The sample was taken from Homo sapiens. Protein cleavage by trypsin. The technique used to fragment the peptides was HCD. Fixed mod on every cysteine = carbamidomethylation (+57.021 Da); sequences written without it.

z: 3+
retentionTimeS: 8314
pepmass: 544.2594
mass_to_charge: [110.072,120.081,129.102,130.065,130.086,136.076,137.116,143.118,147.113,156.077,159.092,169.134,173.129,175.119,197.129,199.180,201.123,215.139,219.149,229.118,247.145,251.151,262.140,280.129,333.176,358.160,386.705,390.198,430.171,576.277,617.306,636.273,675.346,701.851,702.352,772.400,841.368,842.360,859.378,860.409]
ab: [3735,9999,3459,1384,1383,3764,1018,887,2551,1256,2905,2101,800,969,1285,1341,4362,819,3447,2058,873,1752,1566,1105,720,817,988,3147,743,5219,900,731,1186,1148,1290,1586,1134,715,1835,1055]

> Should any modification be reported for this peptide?
Yes, this peptide has deamidation on N6.

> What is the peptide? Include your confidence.
FVIHCN[Deamidated]SPVWGADK
Confidence: 99%

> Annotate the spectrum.
imm(H) = 110.072; imm(F) = 120.081; y1-H2O = 129.102; y1-NH3 = 130.086; y1 = 147.113; imm(W) = 159.092; int. PV-CO = 169.134; int. PV = 197.129; a2 = 219.149; b2 = 247.145; int. IH = 251.151; y2 = 262.140; y5-NH3 2+ = 280.129; y3 = 333.176; y7 2+ = 386.705; y4 = 390.198; int. WGAD = 430.171; y5 = 576.277; y11 2+ = 636.273; y6 = 675.346; y7 = 772.400; b7-H2O = 841.368; b7 = 859.378

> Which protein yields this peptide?
Core histone macro-H2A.1 (MACROH2A1, O75367), residues 269 to 282.

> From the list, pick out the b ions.
b2 and b7.

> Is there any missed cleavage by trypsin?
There are none.

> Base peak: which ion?
Assignment for m/z 120.081: imm(F), i.e. the immonium ion of phenylalanine.